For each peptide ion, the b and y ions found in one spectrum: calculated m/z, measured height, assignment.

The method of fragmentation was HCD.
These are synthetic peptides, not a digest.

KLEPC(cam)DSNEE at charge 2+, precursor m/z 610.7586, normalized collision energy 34
148.060  748 "y1"
242.186  181 "b2"
277.103  67 "y2"
371.229  999 "b3"
391.146  20 "y3"
468.282  34 "b4"
537.232  82 "b9^2+"
628.312  102 "b5"
743.339  175 "b6"
830.371  146 "b7"
850.288  275 "y7"
944.414  319 "b8"
1073.457  144 "b9"

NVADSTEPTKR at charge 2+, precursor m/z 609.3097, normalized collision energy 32
175.119  100 "y1"
214.119  439 "b2"
285.156  150 "b3"
303.214  15 "y2"
400.183  47 "b4"
404.262  9 "y3"
409.722  67 "y7^2+"
467.235  55 "y8^2+"
487.215  10 "b5"
501.314  318 "y4"
502.754  230 "y9^2+"
552.288  78 "y10^2+"
630.357  125 "y5"
731.405  151 "y6"
818.437  400 "y7"
933.464  615 "y8"
1004.501  999 "y9"

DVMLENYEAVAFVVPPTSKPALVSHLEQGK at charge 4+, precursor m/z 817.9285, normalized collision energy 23
147.113  30 "y1"
215.103  154 "b2"
346.143  213 "b3"
459.227  68 "b4"
563.649  182 "y16^3+"
588.270  31 "b5"
596.672  20 "y17^3+"
678.718  21 "y19^3+"
697.394  15 "y13^2+"
702.397  32 "y20^3+"
747.917  16 "y14^2+"
796.444  72 "y15^2+"
798.410  35 "y7"
844.970  999 "y16^2+"
865.376  15 "b7"
894.504  234 "y17^2+"
937.496  54 "y26^3+"
944.039  98 "y18^2+"
975.190  32 "y27^3+"
1017.573  108 "y19^2+"
1018.870  24 "y28^3+"
1053.091  148 "y20^2+"
1065.456  19 "b9"
1102.625  24 "y21^2+"
1138.144  35 "y22^2+"
1164.524  16 "b10"
1178.653  19 "y11"
1202.665  22 "y23^2+"
1235.561  37 "b11"
1382.630  21 "b12"
1688.933  22 "y16"

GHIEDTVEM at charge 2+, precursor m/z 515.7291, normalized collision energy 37
150.058  999 "y1"
195.088  827 "b2"
279.101  56 "y2"
308.172  526 "b3"
437.214  251 "b4"
441.204  88 "b8^2+"
552.241  312 "b5"
653.289  470 "b6"
752.357  198 "b7"
881.400  64 "b8"

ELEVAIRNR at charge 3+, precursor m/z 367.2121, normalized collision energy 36
175.119  504 "y1"
223.135  76 "y3^2+"
243.134  89 "b2"
279.677  200 "y4^2+"
289.162  269 "y2"
315.196  999 "y5^2+"
364.730  837 "y6^2+"
429.251  918 "y7^2+"
445.263  33 "y3"
629.384  124 "y5"